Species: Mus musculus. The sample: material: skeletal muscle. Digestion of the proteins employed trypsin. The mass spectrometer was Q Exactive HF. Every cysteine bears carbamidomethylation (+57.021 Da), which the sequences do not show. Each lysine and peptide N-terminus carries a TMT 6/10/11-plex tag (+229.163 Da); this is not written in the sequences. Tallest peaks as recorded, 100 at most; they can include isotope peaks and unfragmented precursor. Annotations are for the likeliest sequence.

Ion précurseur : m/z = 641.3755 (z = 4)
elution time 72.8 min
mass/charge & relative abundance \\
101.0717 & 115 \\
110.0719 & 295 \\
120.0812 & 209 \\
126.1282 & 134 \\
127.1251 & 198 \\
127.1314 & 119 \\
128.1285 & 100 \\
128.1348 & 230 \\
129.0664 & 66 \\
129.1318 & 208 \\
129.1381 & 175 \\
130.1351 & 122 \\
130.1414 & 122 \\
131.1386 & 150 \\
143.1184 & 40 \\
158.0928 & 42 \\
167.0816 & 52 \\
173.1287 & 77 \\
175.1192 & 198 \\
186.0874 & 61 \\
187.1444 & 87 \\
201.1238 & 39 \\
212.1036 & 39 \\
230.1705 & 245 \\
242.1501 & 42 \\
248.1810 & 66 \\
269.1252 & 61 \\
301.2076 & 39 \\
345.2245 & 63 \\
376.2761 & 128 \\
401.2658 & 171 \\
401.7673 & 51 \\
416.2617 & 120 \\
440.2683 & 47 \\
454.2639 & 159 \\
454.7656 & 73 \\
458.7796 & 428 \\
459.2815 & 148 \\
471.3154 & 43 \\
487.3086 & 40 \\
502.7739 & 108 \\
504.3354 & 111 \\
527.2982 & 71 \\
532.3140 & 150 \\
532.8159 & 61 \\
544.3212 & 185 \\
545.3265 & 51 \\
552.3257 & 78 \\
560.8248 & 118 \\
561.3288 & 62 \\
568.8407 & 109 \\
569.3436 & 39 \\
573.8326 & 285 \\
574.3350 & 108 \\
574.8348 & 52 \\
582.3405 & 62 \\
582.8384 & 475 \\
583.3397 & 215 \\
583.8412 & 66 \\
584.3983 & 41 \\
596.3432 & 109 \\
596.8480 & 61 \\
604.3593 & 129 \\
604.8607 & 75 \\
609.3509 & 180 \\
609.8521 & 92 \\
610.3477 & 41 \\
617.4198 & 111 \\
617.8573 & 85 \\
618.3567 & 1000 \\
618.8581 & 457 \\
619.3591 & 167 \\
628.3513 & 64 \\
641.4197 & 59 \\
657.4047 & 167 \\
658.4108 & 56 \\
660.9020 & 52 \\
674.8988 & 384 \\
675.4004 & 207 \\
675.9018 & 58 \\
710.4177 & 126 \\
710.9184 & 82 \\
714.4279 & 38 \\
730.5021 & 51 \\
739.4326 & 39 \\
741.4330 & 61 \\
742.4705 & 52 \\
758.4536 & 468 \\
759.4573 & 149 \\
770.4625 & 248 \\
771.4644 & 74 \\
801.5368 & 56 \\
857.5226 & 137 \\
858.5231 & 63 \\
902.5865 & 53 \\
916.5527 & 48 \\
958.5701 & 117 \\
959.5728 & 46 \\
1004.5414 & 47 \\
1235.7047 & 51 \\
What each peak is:
mz,ion
175.1192,y1
345.2245,y3
416.2617,y4
544.3212,y5
657.4047,y6
758.4536,y7
857.5226,y8
958.5701,y9
401.2658,b3^2+
916.5527,b4
458.7796,b4^2+
532.3140,b5^2+
582.8384,b6^2+
1235.7047,b7
618.3567,b7^2+
674.8988,b8^2+
710.4177,b9^2+
158.0928,y1-NH3
527.2982,y5-NH3
741.4330,y7-NH3
573.8326,b6-H2O^2+
609.3509,b7-H2O^2+
129.0664,int(AG)
173.1287,int(TV-CO)
186.0874,int(GQ)
201.1238,int(TV)
242.1501,int(LQ)
101.0717,immonium Q
120.0812,immonium F
230.1705,intact tag
126.1282,reporter
127.1251,reporter
127.1314,reporter
128.1285,reporter
128.1348,reporter
129.1318,reporter
129.1381,reporter
130.1351,reporter
130.1414,reporter
131.1386,reporter
401.7673,b3^2+ isotope
459.2815,b4^2+ isotope
532.8159,b5^2+ isotope
545.3265,y5 isotope
574.3350,b6-H2O^2+ isotope
574.8348,b6-H2O^2+ 2nd isotope
583.3397,b6^2+ isotope
583.8412,b6^2+ 2nd isotope
609.8521,b7-H2O^2+ isotope
618.8581,b7^2+ isotope
619.3591,b7^2+ 2nd isotope
658.4108,y6 isotope
675.4004,b8^2+ isotope
675.9018,b8^2+ 2nd isotope
710.9184,b9^2+ isotope
759.4573,y7 isotope
858.5231,y8 isotope
959.5728,y9 isotope
Candidates:
- KVDDFTALAGQTVTLQAAVR, secure
Modified residues: only the fixed ones | Chemical formula: C108[13C]8H194N28[15N]2O34 | Monoisotopic mass: 2561.4583 Da | Backbone bonds with an ion: 15 of 19 | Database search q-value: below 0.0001 | Organism: Mus musculus